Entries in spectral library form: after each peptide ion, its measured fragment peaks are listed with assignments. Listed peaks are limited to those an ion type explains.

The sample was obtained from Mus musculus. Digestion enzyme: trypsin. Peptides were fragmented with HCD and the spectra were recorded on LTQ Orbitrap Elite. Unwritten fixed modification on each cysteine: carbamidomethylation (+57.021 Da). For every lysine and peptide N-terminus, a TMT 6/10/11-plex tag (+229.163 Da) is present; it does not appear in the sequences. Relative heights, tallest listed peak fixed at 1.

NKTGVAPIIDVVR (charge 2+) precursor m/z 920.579
* 158.093 -> 0.065 (y1-17)
* 175.119 -> 0.629 (y1)
* 183.150 -> 0.091 (PI-28 internal)
* 211.145 -> 0.111 (PI internal)
* 230.171 -> 1.000 (tag ion)
* 257.162 -> 0.166 (y2-17)
* 274.188 -> 0.099 (y2)
* 316.218 -> 0.059 (a1)
* 344.214 -> 0.153 (b1)
* 373.256 -> 0.910 (y3)
* 439.257 -> 0.184 (PIID internal)
* 471.259 -> 0.092 (y4-17)
* 488.283 -> 0.117 (y4)
* 515.328 -> 0.566 (b6^2)
* 563.853 -> 0.121 (b7^2)
* 601.366 -> 0.059 (y5)
* 620.397 -> 0.192 (b8^2)
* 673.481 -> 0.121 (a2)
* 701.475 -> 0.111 (b2)
* 734.453 -> 0.470 (b10^2)
* 802.517 -> 0.104 (b3)
* 811.508 -> 0.167 (y7)
* 859.541 -> 0.121 (b4)
* 882.549 -> 0.132 (y8)
* 912.070 -> 0.087 (parent-17^2)
* 930.618 -> 0.168 (a5)
* 958.617 -> 0.214 (b5)
* 1001.651 -> 0.072 (a6)
* 1029.647 -> 0.247 (b6)
* 1038.632 -> 0.166 (y10)
* 1139.682 -> 0.138 (y11)
* 1239.789 -> 0.071 (b8)
* 1467.905 -> 0.159 (b10)
Confidence: 99%